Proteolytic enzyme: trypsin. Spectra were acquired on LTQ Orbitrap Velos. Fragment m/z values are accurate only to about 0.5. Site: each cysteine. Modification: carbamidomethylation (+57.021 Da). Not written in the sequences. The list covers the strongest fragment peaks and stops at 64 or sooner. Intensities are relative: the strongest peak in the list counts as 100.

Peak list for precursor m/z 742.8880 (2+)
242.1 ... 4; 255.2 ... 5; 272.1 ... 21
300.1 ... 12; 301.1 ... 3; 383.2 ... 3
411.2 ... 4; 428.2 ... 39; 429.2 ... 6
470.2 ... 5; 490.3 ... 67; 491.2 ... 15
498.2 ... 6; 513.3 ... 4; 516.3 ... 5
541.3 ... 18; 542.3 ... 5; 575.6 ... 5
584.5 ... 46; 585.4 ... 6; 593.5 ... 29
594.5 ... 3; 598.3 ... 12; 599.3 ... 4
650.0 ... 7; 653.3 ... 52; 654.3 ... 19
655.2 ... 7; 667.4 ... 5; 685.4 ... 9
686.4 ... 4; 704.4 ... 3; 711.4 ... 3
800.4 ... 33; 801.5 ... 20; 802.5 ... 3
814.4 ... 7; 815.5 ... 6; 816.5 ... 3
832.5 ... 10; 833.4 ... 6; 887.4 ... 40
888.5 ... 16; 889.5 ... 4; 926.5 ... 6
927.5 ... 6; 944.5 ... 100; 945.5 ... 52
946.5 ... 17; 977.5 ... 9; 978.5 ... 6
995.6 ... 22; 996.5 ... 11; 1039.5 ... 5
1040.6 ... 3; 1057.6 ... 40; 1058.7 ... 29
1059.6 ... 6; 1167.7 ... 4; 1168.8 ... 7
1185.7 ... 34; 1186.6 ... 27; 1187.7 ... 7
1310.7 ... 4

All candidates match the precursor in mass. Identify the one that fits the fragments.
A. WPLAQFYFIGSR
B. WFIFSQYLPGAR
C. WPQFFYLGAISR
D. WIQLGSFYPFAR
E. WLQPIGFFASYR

D, sequence WIQLGSFYPFAR.

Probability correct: 0.99
Peak labels: a(2)+ at 272.1, b(2)+ at 300.1, b(3)-NH3+ at 411.2, b(3)+ at 428.2, b(3)+ isotope at 429.2, y(4)+ at 490.3, y(4)+ isotope at 491.2, a(4)+ at 513.3, b(4)+ at 541.3, b(4)+ isotope at 542.3, y(10)-H2O++ at 584.5, y(10)++ at 593.5, b(5)+ at 598.3, b(5)+ isotope at 599.3, y(11)++ at 650.0, y(5)+ at 653.3, y(5)+ isotope at 654.3, b(6)-H2O+ at 667.4, b(6)+ at 685.4, b(6)+ isotope at 686.4, y(6)+ at 800.4, y(6)+ isotope at 801.5, b(7)-H2O+ at 814.4, b(7)+ at 832.5, b(7)+ isotope at 833.4, y(7)+ at 887.4, y(7)+ isotope at 888.5, y(8)-H2O+ at 926.5, y(8)-NH3+ at 927.5, y(8)+ at 944.5, y(8)+ isotope at 945.5, b(8)-H2O+ at 977.5, b(8)+ at 995.6, b(8)+ isotope at 996.5, y(9)-H2O+ at 1039.5, y(9)+ at 1057.6, y(9)+ isotope at 1058.7, y(10)-H2O+ at 1167.7, y(10)+ at 1185.7, y(10)+ isotope at 1186.6, b(11)+ at 1310.7